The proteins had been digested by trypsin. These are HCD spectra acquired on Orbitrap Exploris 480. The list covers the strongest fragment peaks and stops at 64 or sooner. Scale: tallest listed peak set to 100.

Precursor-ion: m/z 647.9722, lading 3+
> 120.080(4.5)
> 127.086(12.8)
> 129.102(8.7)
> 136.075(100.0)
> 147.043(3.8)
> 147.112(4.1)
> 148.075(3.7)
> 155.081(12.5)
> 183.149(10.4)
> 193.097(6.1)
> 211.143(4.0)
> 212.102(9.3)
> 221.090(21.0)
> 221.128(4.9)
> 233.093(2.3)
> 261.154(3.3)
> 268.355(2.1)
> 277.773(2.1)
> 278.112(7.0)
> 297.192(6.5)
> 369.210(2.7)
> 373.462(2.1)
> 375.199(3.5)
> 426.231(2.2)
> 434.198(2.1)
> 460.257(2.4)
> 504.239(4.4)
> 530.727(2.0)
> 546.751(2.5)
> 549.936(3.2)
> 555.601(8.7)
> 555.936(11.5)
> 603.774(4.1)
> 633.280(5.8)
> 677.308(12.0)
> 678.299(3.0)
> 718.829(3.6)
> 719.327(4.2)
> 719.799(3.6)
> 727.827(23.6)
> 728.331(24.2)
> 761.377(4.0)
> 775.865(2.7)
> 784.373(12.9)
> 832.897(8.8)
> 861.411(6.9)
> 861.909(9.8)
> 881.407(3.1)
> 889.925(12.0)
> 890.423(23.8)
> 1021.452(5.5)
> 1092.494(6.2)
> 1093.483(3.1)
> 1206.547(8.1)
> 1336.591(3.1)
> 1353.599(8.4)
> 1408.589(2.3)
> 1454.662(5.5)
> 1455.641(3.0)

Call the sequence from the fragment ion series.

The precursor ion (m/z 647.9722, charge 3+) has a neutral mass of 1940.895 Da.

y ladder, starting at 19.018 for water plus a proton, read from the C-terminus:
y1 147.112: +128.094 = K
y2 261.154: +114.042 = N
y3 375.199: +114.045 = N
y4 504.239: +129.040 = E
y5 633.280: +129.041 = E
y6 761.377: +128.097 = K
y7 890.423: +129.046 = E
y8 1021.452: +131.029 = M
y9 1092.494: +71.042 = A
y10 1206.547: +114.053 = N
y11 1353.599: +147.052 = F
y12 1454.662: +101.063 = T
Last y ion to MH+: 487.24 = a gap that this step does not resolve

We read the b series from the N-terminus, starting from a proton (1.007):
b2 221.090: +220.083 = maybe G + Y; order not shown
b3 278.112: +57.022 = G

Between the cleavages of b 278.112 and y 1454.662, by the precursor mass: 210.14 = maybe L/I + P; order not shown

Sequence with mass gaps: [220.083]G[210.14]TFNAMEKEENNK.

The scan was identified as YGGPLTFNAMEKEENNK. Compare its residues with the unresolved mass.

YG accounts for the 220.083 gap (calc. 220.085).
PL accounts for the 210.14 gap (calc. 210.137).
Its calculated mass is 1940.894 Da, and the precursor gives 1940.895.

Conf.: 0.99
Ion assignments: imm(F) 120.080; internal GP-28 127.086; y_1-18 129.102; imm(Y) 136.075; y_1 147.112; internal GP 155.081; internal PL-28 183.149; a_2 193.097; internal PL 211.143; internal GGP 212.102; b_2 221.090; y_2 261.154; b_3 278.112; internal GPLT 369.210; y_3 375.199; internal TFNA 434.198; y_4 504.239; y_9^2+ 546.751; y_14^3+ 555.601; y_14^3+ iso1 555.936; y_10^2+ 603.774; y_5 633.280; y_11^2+ 677.308; y_12-18^2+ 718.829; y_12-17^2+ 719.327; y_12^2+ 727.827; y_12^2+ iso1 728.331; y_6 761.377; y_13-17^2+ 775.865; y_14^2+ 832.897; y_15^2+ 861.411; y_15^2+ iso1 861.909; y_16-17^2+ 881.407; y_16^2+ 889.925; y_7 890.423; y_8 1021.452; y_9 1092.494; y_10 1206.547; y_11-17 1336.591; y_11 1353.599; y_12 1454.662